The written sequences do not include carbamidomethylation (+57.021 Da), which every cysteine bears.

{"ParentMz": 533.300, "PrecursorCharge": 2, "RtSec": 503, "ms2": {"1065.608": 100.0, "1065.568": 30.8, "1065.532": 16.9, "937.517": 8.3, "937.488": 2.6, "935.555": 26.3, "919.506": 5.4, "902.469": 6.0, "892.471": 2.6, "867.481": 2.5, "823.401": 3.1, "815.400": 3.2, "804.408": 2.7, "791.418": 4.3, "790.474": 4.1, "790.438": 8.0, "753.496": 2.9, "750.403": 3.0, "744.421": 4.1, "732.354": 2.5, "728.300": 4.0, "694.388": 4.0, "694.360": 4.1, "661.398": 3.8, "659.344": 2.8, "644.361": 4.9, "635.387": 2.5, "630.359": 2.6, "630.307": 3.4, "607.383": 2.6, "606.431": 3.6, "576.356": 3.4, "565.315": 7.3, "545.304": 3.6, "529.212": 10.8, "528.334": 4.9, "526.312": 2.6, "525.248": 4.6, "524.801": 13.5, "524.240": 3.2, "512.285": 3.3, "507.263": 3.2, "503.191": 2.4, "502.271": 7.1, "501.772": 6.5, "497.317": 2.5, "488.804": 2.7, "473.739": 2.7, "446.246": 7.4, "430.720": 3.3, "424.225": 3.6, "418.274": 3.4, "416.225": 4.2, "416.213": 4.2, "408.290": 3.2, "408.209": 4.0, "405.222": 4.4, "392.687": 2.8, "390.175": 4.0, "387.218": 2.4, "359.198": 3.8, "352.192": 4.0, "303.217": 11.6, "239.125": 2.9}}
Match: KFEKDTGIK 90%
Formula: C48H80N12O15
Theoretical neutral mass: 1064.5866 Da
Share of listed intensity explained: 36%
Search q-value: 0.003
From protein: Maltose/maltodextrin-binding periplasmic protein (malE, P0AEX9)
Residues whose order the peaks leave open: K4-D5, T6-I8
Assignments: prec (1065.61), prec-17^2 (524.80), y7 (790.44), b8-17 (902.47), b8 (919.51), y6-17 (644.36), b3 (405.22), y6 (661.40), y4 (418.27), y8 (937.49), b6-17 (732.35), y7-17^2 (387.22)

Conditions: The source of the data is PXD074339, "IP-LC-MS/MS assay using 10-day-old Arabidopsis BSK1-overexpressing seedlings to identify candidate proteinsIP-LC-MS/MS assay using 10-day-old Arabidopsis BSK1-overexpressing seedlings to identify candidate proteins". Taxonomy: Arabidopsis thaliana. The sample: material: seedlings; time: 10 days; extract: anti-GFP immunoprecipitation. Digested with trypsin. Acquisition details: instrument timsTOF Pro, fragmentation CID.